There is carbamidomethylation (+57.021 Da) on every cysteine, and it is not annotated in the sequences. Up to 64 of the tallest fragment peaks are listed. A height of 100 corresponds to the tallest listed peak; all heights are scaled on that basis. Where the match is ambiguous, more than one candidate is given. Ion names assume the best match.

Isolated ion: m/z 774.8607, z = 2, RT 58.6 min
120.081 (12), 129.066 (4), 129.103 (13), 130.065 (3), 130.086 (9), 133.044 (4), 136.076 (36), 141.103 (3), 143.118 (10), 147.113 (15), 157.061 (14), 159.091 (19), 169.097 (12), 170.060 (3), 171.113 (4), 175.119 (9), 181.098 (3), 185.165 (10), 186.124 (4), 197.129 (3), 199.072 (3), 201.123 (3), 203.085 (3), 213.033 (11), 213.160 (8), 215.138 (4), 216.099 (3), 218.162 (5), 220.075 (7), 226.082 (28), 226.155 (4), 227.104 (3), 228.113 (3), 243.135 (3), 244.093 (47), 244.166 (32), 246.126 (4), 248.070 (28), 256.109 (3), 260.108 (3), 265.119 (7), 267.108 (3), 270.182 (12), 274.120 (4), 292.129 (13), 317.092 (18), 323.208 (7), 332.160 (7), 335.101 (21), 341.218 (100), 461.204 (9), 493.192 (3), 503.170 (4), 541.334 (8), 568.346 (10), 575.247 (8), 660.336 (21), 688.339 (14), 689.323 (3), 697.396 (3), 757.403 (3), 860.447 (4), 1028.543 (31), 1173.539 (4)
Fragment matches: [(341.22, "y(3)"), (244.09, "internal-EGG"), (136.08, "imm. Y"), (244.17, "y(2)"), (1028.54, "y(10)"), (226.08, "internal-EGG-H2O"), (248.07, "b(2)"), (335.10, "b(3)"), (159.09, "imm. W"), (317.09, "b(3)-H2O"), (147.11, "y(1)"), (129.10, "y(1)-H2O"), (169.10, "internal-PA"), (143.12, "internal-GL-CO"), (568.35, "y(6)"), (130.09, "y(1)-NH3"), (461.20, "internal-PAYE"), (575.25, "internal-PAYEGG"), (332.16, "internal-PAY"), (220.08, "a(2)"), (323.21, "y(3)-H2O"), (503.17, "b(4)-H2O"), (246.13, "internal-SW-CO"), (860.45, "y(8)"), (274.12, "internal-SW"), (133.04, "imm. C(cam)"), (171.11, "internal-GL"), (226.16, "y(2)-H2O"), (697.40, "y(7)"), (256.11, "internal-SW-H2O"), (141.10, "internal-PA-CO")]
Putative peptide: SCSWPAYEGGLPPK
Probability correct: 0.99
PTMs: only the fixed ones
Molecular formula: C70H101N17O21S
Calculated monoisotopic mass: 1547.7079 Da
Mass error: -0.7 ppm
Matched intensity: 71%
Source protein: Alpha-N-acetylgalactosaminidase (Naga, Q9QWR8)
Neutral mass: 1547.707 Da
Peptide ends: one end was not made by the enzyme
Order not fixed by the main ion series: S1-C2, P5-A6, G9-L11

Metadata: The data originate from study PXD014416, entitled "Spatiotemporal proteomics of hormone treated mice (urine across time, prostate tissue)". The biological source of the sample is Mus musculus. Conditions of this sample: material: prostate; treatment: untreated; time: 8 weeks. The enzyme used for digestion was trypsin. Mass spectrometer: Q Exactive. Fragmentation method: HCD.